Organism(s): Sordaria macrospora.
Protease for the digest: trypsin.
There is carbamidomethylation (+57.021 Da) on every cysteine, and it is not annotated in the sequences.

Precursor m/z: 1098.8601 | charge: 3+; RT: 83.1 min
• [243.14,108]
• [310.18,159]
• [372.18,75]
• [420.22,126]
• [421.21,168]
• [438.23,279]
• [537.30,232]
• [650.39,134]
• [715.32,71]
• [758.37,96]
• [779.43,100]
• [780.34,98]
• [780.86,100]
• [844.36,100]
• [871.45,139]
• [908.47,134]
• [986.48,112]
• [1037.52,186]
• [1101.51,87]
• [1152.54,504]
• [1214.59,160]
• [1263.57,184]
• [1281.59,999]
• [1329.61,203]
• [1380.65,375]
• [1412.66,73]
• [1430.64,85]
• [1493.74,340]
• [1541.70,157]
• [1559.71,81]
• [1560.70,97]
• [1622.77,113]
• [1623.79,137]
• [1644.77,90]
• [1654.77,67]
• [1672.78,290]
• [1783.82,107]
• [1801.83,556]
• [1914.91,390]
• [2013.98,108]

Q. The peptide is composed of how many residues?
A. It has 27 residues.

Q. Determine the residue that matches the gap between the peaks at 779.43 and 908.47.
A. Here the gap is 129.04, a match for glutamate (E) with its residue mass of 129.04.

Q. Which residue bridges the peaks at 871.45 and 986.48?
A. The spacing comes out at 115.03. That corresponds to aspartate (D), residue mass 115.03.

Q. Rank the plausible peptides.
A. NKEKEELDDLDTELELVEDEEELVQYK
Match probability: 99%

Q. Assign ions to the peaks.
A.
y2 310.18
b3 372.18
y3-H2O 420.22
y3-NH3 421.21
y3 438.23
y4 537.30
y5 650.39
b6 758.37
y6 779.43
b7 871.45
y7 908.47
b8 986.48
y8 1037.52
b9 1101.51
y9 1152.54
b10 1214.59
y10-H2O 1263.57
y10 1281.59
b11 1329.61
y11 1380.65
b12-H2O 1412.66
y12 1493.74
b13-H2O 1541.70
b13 1559.71
b13 iso1 1560.70
y13 1622.77
b14-H2O 1654.77
b14 1672.78
b15-H2O 1783.82
b15 1801.83
b16 1914.91
b17 2013.98

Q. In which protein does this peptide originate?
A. Prefoldin subunit 4 (SMACR_08267, A0A8S8ZP46), residues 49 to 75.

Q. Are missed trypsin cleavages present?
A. 2, namely after K2 and K4.